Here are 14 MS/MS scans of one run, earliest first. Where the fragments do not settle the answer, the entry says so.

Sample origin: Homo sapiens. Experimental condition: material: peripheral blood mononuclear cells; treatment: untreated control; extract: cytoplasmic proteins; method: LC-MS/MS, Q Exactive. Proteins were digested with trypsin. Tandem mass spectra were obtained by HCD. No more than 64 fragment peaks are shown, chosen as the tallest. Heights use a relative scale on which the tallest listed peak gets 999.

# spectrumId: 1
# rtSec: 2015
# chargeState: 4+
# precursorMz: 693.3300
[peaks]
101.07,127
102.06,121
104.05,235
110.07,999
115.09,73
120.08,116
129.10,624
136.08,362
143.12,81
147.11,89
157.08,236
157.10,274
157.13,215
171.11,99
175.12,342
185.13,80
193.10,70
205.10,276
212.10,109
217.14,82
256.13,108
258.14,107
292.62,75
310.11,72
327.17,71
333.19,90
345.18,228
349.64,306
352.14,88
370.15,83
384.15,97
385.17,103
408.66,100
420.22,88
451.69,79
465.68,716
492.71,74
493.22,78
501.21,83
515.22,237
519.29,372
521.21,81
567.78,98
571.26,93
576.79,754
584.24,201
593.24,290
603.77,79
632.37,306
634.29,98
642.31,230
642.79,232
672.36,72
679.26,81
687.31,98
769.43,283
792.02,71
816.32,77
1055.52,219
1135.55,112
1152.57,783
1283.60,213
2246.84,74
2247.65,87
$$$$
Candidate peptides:
#1 TMHGHDHNVSSVAIMPNGDHIVSASR selected as M+1	0.90
Chemical formula: C114H181N39O38S2 | Cleavages seen: 15 of 25 | Source protein: Platelet-activating factor acetylhydrolase IB subunit beta (PAFAH1B1, P43034) | Neutral mass: 2769.291 Da (M+1 peak)
Fragment assignments:
175.12 y1
333.19 y3
420.22 y4
519.29 y5
632.37 y6
769.43 y7
1055.52 y10
1152.57 y11
576.79 y11++
1283.60 y12
642.31 y12++
370.15 b3
679.26 b6
816.32 b7
408.66 b7++
465.68 b8++
515.22 b9++
687.31 b13++
1135.55 y11-NH3
567.78 y11-H2O++
352.14 b3-H2O
593.24 b11-H2O++
642.79 b12-H2O++
205.10 a2
143.12 internal VA-CO
157.13 internal AI-CO
171.11 internal VA
185.13 internal AI
212.10 internal PN
258.14 internal SVA
310.11 internal GHD
345.18 internal SSVA
521.21 internal PNGDH
634.29 internal PNGDHI
104.05 M immonium
110.07 H immonium

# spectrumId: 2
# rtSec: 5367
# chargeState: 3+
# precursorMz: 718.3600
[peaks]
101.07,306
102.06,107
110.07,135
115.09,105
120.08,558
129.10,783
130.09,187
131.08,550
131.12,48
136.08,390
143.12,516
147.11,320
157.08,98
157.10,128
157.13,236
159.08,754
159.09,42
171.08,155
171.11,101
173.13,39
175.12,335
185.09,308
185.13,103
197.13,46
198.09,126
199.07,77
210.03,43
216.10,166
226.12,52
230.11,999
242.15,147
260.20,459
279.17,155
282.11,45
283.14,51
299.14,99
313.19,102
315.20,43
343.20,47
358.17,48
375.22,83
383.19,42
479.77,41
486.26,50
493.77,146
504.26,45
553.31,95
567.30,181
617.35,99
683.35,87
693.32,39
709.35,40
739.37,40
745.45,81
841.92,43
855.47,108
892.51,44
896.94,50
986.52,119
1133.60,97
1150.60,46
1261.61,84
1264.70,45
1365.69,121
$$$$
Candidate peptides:
#1 SAALQSTQ[+0.9840]SQEEFKLEDLK	0.80
#2 SAALQ[+0.9840]STQSQEEFKLEDLK	0.15
#3 SAALQSTQSQEEFKLEDLK selected as M+1	0.05
Source protein: Axin interactor, dorsalization-associated protein (AIDA, Q96BJ3) | Neutral mass: 2152.058 Da
Fragment assignments (first sequence):
147.11 y1
260.20 y2
375.22 y3
504.26 y4
617.35 y5
745.45 y6
892.51 y7
1150.60 y9
1365.69 y11
683.35 y11++
841.92 y14++
159.08 b2
230.11 b3
343.20 b4
129.10 y1-H2O
130.09 y1-NH3
486.26 y4-H2O
896.94 y15-H2O++
131.08 a2
315.20 a4
157.13 internal AL-CO
185.13 internal AL
198.09 internal QS-H2O
216.10 internal QS
242.15 internal LQ
313.19 internal ALQ
101.07 Q immonium
102.06 E immonium
120.08 F immonium

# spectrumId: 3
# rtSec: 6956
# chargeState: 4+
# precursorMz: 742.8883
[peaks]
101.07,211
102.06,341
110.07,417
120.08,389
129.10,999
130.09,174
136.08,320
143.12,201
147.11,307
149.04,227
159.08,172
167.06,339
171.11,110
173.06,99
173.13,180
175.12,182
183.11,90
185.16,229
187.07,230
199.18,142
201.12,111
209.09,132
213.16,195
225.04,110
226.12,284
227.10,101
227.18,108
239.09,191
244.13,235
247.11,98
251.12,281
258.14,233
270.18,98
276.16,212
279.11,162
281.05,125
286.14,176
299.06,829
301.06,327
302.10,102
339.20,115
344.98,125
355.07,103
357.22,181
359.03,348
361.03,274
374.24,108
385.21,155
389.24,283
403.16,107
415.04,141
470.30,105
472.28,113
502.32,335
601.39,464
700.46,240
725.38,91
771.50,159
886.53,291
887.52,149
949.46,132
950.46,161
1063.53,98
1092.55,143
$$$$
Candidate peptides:
#1 DKIIFLHGKVNEASGDGDGEDAVVILEK	0.90
Chemical formula: C130H210N34O45 | Cleavages seen: 11 of 27 | Source protein: m7GpppX diphosphatase (DCPS, Q96C86) | Neutral mass: 2967.524 Da
Fragment assignments:
147.11 y1
276.16 y2
389.24 y3
502.32 y4
601.39 y5
700.46 y6
771.50 y7
886.53 y8
244.13 b2
357.22 b3
470.30 b4
129.10 y1-H2O
130.09 y1-NH3
258.14 y2-H2O
226.12 b2-H2O
227.10 b2-NH3
339.20 b3-H2O
270.18 internal AVV
286.14 internal DAV
302.10 internal DGE
374.24 internal IIF
385.21 internal DAVV
102.06 E immonium
110.07 H immonium
120.08 F immonium

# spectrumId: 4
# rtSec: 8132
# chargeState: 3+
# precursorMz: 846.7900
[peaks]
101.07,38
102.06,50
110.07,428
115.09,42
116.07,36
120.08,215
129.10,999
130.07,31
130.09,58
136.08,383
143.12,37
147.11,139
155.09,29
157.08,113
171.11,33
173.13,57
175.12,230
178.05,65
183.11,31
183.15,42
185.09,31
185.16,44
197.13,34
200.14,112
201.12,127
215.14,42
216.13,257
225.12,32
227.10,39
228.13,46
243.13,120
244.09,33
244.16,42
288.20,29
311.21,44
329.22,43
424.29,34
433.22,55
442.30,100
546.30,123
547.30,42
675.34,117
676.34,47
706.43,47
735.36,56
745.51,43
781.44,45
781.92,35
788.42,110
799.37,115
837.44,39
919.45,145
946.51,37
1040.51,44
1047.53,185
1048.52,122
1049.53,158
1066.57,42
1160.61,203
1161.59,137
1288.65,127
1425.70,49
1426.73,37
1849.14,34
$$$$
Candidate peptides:
#1 ISKIENLSNLHQLQMLELGSNR selected as M+1	0.90
Chemical formula: C108H185N33O35S | Cleavages seen: 13 of 21 | Source protein: Protein phosphatase 1 regulatory subunit 7 (PPP1R7, Q15435) | Neutral mass: 2537.348 Da (M+1 peak)
Fragment assignments:
175.12 y1
433.22 y4
546.30 y5
675.34 y6
788.42 y7
919.45 y8
1047.53 y9
1160.61 y10
1288.65 y11
1425.70 y12
1048.52 y18++
201.12 b2
329.22 b3
442.30 b4
183.11 b2-H2O
311.21 b3-H2O
424.29 b4-H2O
781.44 b7-NH3
173.13 a2
101.07 Q immonium
102.06 E immonium
110.07 H immonium

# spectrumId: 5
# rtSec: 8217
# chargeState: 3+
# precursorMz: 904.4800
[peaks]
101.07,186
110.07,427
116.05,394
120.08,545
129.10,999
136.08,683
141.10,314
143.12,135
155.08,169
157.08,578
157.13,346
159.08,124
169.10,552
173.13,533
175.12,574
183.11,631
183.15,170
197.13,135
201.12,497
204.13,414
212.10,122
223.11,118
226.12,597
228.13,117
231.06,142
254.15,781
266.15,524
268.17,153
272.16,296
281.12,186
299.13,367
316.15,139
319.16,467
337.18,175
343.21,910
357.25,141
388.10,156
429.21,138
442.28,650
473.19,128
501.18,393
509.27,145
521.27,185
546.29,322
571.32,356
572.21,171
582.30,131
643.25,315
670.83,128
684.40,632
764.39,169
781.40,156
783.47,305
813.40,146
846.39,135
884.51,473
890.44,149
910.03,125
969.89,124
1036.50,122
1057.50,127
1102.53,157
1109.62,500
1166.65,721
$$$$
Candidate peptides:
#1 ATAPPAPSAPNSAPSNLGPQTVLEVPAR selected as M+1	0.90
Chemical formula: C118H192N34O39 | Cleavages seen: 11 of 27 | Source protein: Transmembrane protein C16orf54 (C16orf54, Q6UWD8) | Neutral mass: 2710.418 Da (M+1 peak)
Fragment assignments:
175.12 y1
343.21 y3
442.28 y4
571.32 y5
684.40 y6
783.47 y7
884.51 y8
1109.62 y10
1166.65 y11
509.27 b6
764.39 b9
155.08 b2-H2O
226.12 b3-H2O
266.15 internal APP
268.17 internal LGP
281.12 internal PNS-H2O
299.13 internal PNS
337.18 internal APPA
521.27 internal PPAPSA
101.07 Q immonium

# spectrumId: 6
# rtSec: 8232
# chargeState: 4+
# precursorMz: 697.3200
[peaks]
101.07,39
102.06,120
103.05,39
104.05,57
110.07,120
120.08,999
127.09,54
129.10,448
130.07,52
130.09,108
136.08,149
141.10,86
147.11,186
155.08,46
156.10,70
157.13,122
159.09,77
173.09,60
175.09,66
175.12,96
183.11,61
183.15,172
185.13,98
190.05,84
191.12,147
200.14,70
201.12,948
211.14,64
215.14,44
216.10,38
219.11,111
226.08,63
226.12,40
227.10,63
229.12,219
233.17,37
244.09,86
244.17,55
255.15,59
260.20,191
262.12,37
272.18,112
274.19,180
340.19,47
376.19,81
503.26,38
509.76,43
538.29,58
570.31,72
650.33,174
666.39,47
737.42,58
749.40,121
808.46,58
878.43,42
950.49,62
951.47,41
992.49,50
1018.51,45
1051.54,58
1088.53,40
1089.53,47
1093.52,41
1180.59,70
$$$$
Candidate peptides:
#1 DIFAMDDKSEN[+0.9840]EPIENEAAKYDLK	0.80
#2 DIFAMDDKSENEPIENEAAKYDLK selected as M+1	0.05
Source protein: Succinate--CoA ligase [GDP-forming] subunit beta, mitochondrial (SUCLG2, Q96I99) | Neutral mass: 2785.251 Da
Fragment assignments (first sequence):
147.11 y1
260.20 y2
538.29 y4
666.39 y5
737.42 y6
808.46 y7
1051.54 y9
1180.59 y10
229.12 b2
376.19 b3
129.10 y1-H2O
130.09 y1-NH3
201.12 a2
183.15 internal PI-CO
191.12 internal FA-CO
200.14 internal AK
211.14 internal PI
216.10 internal EN-CO
219.11 internal FA
226.08 internal EN-H2O
227.10 internal EP
244.09 internal EN
340.19 internal EPI
102.06 E immonium
104.05 M immonium
120.08 F immonium
136.08 Y immonium

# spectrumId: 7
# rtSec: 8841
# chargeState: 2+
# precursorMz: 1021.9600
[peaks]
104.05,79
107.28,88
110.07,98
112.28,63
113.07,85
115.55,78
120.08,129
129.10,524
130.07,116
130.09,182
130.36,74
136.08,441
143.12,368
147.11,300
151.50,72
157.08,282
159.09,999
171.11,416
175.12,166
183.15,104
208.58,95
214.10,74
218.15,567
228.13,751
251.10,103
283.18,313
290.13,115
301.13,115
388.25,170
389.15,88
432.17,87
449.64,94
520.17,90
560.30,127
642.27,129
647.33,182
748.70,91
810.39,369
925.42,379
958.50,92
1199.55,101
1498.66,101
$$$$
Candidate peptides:
#1 GIGMWNANC[+57.0215]LDYSGDAVAK selected as M+1	0.85
Chemical formula: C87H132N24O29S2 | Cleavages seen: 9 of 18 | Source protein: Di-N-acetylchitobiase (CTBS, Q01459) | Neutral mass: 2041.905 Da (M+1 peak)
Fragment assignments:
147.11 y1
218.15 y2
388.25 y4
560.30 y6
647.33 y7
810.39 y8
925.42 y9
171.11 b2
228.13 b3
129.10 y1-H2O
130.09 y1-NH3
642.27 b6-NH3
143.12 a2
251.10 internal YS
301.13 internal WN
389.15 internal C[+57.0215]LD
432.17 internal MWN
104.05 M immonium
136.08 Y immonium
159.09 W immonium

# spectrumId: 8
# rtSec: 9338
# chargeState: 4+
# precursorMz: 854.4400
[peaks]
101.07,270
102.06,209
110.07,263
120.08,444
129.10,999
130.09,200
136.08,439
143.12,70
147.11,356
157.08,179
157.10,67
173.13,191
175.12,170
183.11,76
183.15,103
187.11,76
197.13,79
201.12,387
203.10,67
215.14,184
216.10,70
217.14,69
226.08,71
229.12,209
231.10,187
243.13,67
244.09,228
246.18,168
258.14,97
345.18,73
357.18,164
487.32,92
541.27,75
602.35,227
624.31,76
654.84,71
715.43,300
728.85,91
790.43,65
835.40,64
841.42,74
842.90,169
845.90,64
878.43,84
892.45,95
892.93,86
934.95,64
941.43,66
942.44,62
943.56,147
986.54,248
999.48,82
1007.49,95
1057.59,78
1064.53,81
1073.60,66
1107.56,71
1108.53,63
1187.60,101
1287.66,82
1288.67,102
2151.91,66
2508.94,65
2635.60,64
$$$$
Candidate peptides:
#1 KTDKPRQEDKDDLDVTELTNEDLLDQLVK selected as M+1	0.60
#2 KTDKPRQEDKDDLDVTELTN[+0.9840]EDLLDQLVK	0.30
Deamidation and a 13C precursor both add about 1 Da.
Source protein: Lamina-associated polypeptide 2, isoform alpha (TMPO, P42166) | Neutral mass: 3413.731 Da (M+1 peak)
Fragment assignments (first sequence):
147.11 y1
246.18 y2
487.32 y4
602.35 y5
715.43 y6
943.56 y8
1287.66 y11
345.18 b3
728.85 b12++
842.90 b14++
892.45 b15++
1007.49 b17++
129.10 y1-H2O
130.09 y1-NH3
541.27 b9-NH3++
357.18 internal LDQ
101.07 Q immonium
102.06 E immonium
1288.67 y11 13C

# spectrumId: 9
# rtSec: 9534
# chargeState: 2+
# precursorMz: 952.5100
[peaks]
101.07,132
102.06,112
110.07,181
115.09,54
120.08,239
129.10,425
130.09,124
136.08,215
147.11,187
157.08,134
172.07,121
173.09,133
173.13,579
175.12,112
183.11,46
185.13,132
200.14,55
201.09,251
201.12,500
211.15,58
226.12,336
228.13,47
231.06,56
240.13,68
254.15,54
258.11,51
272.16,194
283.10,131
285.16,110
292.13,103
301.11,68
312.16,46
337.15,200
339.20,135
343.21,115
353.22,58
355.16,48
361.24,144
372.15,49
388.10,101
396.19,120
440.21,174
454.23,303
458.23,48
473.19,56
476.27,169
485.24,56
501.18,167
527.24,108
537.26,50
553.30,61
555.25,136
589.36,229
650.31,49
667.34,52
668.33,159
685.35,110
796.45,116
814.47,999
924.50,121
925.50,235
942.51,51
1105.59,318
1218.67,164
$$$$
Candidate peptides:
#1 SLAEGNLLYQPQLDTLK selected as M+1	0.90
Chemical formula: C85H139N21O28 | Cleavages seen: 9 of 16 | Source protein: Vacuolar protein sorting-associated protein 37B (VPS37B, Q9H9H4) | Neutral mass: 1903.005 Da (M+1 peak)
Fragment assignments:
147.11 y1
361.24 y3
476.27 y4
589.36 y5
814.47 y7
1105.59 y9
553.30 y9++
1218.67 y10
201.12 b2
272.16 b3
685.35 b7
129.10 y1-H2O
130.09 y1-NH3
796.45 y7-H2O
925.50 y8-NH3
183.11 b2-H2O
254.15 b3-H2O
440.21 b5-H2O
555.25 b6-NH3
667.34 b7-H2O
173.13 a2
172.07 internal GN
173.09 internal AE-CO
185.13 internal LA
200.14 internal NL-CO
201.09 internal AE
226.12 internal QP
228.13 internal NL
258.11 internal AEG
283.10 internal EGN-H2O
285.16 internal GNL
292.13 internal YQ
301.11 internal EGN
339.20 internal PQL
372.15 internal AEGN
454.23 internal PQLD
101.07 Q immonium
102.06 E immonium
136.08 Y immonium

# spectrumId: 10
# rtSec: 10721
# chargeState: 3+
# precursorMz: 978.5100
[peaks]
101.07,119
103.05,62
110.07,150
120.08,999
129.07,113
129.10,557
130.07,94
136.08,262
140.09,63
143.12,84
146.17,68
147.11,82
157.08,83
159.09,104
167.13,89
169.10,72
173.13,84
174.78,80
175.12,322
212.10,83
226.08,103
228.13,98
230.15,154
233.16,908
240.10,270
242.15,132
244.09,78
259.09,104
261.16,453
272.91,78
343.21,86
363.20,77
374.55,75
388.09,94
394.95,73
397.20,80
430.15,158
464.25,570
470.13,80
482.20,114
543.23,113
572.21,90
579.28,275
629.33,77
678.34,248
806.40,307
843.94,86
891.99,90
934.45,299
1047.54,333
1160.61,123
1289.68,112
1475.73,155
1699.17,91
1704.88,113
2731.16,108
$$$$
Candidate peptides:
#1 FLEQQNQVLQTKWELLQQVDTSTR selected as M+1	0.80
Neutral mass: 2932.508 Da (M+1 peak)
Fragment assignments:
175.12 y1
363.20 y3
464.25 y4
579.28 y5
678.34 y6
806.40 y7
934.45 y8
1047.54 y9
1160.61 y10
1289.68 y11
1475.73 y12
1704.88 y14
261.16 b2
843.94 y14-H2O++
233.16 a2
228.13 internal QV
230.15 internal TK
242.15 internal LQ
101.07 Q immonium
120.08 F immonium
159.09 W immonium

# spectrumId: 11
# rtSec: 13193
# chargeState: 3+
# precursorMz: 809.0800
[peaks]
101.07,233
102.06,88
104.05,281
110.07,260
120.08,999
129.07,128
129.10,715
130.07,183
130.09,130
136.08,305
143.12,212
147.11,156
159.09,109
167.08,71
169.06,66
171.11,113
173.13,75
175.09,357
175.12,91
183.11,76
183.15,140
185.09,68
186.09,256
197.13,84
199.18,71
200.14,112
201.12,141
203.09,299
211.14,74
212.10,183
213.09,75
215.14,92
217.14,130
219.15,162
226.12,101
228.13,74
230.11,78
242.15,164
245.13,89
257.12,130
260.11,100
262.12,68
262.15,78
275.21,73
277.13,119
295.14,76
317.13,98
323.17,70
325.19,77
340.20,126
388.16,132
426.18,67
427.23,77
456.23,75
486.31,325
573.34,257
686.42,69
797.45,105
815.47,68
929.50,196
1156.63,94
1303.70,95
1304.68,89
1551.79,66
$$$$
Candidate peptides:
#1 MAGQMLLQ[+0.9840]TFFNIDQISPNKK	0.85
#2 MAGQMLLQTFFNIDQISPNKK selected as M+1	0.10
Deamidation and a 13C precursor both add about 1 Da.
Chemical formula: C108H173N27O32S2 | Cleavages seen: 12 of 20 | Source protein: Caspase-4 (CASP4, P49662) | Neutral mass: 2424.218 Da
Fragment assignments (first sequence):
147.11 y1
275.21 y2
486.31 y4
573.34 y5
686.42 y6
929.50 y8
1156.63 y10
1303.70 y11
1551.79 y13
203.09 b2
260.11 b3
388.16 b4
129.10 y1-H2O
130.09 y1-NH3
797.45 y7-NH3
175.09 a2
257.12 internal AGQ
317.13 internal GQM
340.20 internal PNK
427.23 internal SPNK
101.07 Q immonium
104.05 M immonium
120.08 F immonium

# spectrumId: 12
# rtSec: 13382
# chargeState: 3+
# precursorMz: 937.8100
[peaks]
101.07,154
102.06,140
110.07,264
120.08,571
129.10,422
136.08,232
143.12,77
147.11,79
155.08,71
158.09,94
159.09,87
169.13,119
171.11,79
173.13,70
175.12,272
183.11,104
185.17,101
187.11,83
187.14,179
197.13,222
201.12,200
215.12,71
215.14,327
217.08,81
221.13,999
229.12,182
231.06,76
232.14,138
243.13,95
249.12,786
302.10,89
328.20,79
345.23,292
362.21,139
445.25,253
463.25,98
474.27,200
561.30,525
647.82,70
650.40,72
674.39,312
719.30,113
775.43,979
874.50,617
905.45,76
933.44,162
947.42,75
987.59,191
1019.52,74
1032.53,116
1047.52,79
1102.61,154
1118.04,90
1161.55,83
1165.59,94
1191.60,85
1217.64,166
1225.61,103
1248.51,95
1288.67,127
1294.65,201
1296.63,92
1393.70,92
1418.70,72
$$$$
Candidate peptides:
#1 TFITIGDRNFEVEADDLVTISELGR selected as M+1	0.90
Chemical formula: C123H196N32O43 | Cleavages seen: 19 of 24 | Source protein: Dual specificity mitogen-activated protein kinase kinase 3 (MAP2K3, P46734) | Neutral mass: 2810.408 Da (M+1 peak)
Fragment assignments:
175.12 y1
232.14 y2
345.23 y3
474.27 y4
561.30 y5
674.39 y6
775.43 y7
874.50 y8
987.59 y9
1102.61 y10
1217.64 y11
1288.67 y12
1118.04 y20++
249.12 b2
362.21 b3
463.25 b4
1165.59 b10
1294.65 b11
647.82 b11++
1393.70 b12
158.09 y1-NH3
215.12 y2-NH3
328.20 y3-NH3
445.25 b4-H2O
221.13 a2
143.12 internal IG-CO
171.11 internal IG
173.13 internal VT-CO
183.11 internal VT-H2O
187.14 internal IT-CO
197.13 internal IT-H2O
201.12 internal VT
215.14 internal IT
217.08 internal SE
229.12 internal EV
231.06 internal DD
243.13 internal EL
302.10 internal ADD
102.06 E immonium
120.08 F immonium

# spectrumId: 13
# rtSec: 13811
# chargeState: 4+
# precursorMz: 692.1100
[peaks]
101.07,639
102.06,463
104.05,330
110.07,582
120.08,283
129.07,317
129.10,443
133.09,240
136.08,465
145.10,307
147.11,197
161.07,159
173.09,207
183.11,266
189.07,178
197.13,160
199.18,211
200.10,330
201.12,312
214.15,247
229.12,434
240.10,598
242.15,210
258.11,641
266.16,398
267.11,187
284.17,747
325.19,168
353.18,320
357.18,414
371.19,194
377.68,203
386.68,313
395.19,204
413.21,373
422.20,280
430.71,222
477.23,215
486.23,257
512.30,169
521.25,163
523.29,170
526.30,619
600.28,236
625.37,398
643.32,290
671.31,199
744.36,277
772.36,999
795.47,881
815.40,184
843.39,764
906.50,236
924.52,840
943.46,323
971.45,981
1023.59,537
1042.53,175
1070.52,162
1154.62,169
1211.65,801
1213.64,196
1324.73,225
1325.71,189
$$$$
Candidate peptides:
#1 ATGREQEAQVEQ[+0.9840]LLGMVEGLVLEHK	0.55
#2 ATGREQEAQVEQLLGMVEGLVLEHK selected as M+1	0.40
Deamidation and a 13C precursor both add about 1 Da.
Source protein: GTPase IMAP family member 1 (GIMAP1, Q8WWP7) | Neutral mass: 2764.411 Da
Fragment assignments (first sequence):
147.11 y1
284.17 y2
413.21 y3
526.30 y4
625.37 y5
795.47 y7
924.52 y8
1023.59 y9
512.30 y9++
1154.62 y10
1211.65 y11
1324.73 y12
173.09 b2
643.32 b6
772.36 b7
386.68 b7++
843.39 b8
422.20 b8++
971.45 b9
486.23 b9++
1070.52 b10
129.10 y1-H2O
266.16 y2-H2O
906.50 y8-H2O
377.68 b7-H2O++
477.23 b9-H2O++
145.10 a2
815.40 a8
943.46 a9
1042.53 a10
161.07 internal GM-CO
189.07 internal GM
200.10 internal AQ
201.12 internal VE-CO
229.12 internal VE
240.10 internal EQ-H2O
258.11 internal EQ
267.11 internal EH
357.18 internal QVE
101.07 Q immonium
102.06 E immonium
104.05 M immonium
110.07 H immonium

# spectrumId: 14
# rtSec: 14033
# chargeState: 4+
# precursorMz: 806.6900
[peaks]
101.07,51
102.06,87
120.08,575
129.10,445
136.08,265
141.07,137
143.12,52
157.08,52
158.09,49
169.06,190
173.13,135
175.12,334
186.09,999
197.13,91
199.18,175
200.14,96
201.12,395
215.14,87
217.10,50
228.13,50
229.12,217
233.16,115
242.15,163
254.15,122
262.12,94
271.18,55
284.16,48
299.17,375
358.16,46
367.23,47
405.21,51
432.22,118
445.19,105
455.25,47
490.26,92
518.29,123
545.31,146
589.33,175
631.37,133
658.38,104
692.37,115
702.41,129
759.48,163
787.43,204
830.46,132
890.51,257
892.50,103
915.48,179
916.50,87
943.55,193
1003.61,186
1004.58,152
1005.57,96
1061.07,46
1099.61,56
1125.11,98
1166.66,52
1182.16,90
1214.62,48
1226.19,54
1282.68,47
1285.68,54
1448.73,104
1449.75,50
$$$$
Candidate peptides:
#1 ANIIFN[+0.9840]TSLGAIFGVKKYADALQEIIQER	0.95
Chemical formula: C147H235N37O44 | Cleavages seen: 14 of 28 | Source protein: Sulfide:quinone oxidoreductase, mitochondrial (SQOR, Q9Y6N5) | Neutral mass: 3222.731 Da
Fragment assignments:
175.12 y1
432.22 y3
545.31 y4
658.38 y5
787.43 y6
915.48 y7
1099.61 y9
1214.62 y10
1285.68 y11
1448.73 y12
1061.07 y18++
1125.11 y20++
186.09 b2
299.17 b3
1005.57 b19++
169.06 b2-NH3
158.09 a2
271.18 a3
173.13 internal SL-CO
200.14 internal NI-CO
201.12 internal SL
228.13 internal NI
242.15 internal LQ
101.07 Q immonium
102.06 E immonium
120.08 F immonium
136.08 Y immonium
Probable second peptide in the scan: DLTDYLMKILTER, charge 2, m/z 805.93; its peaks: b2 229.12, y3 405.21, b4 445.19, y4 518.29, y7 890.51, y9 1166.66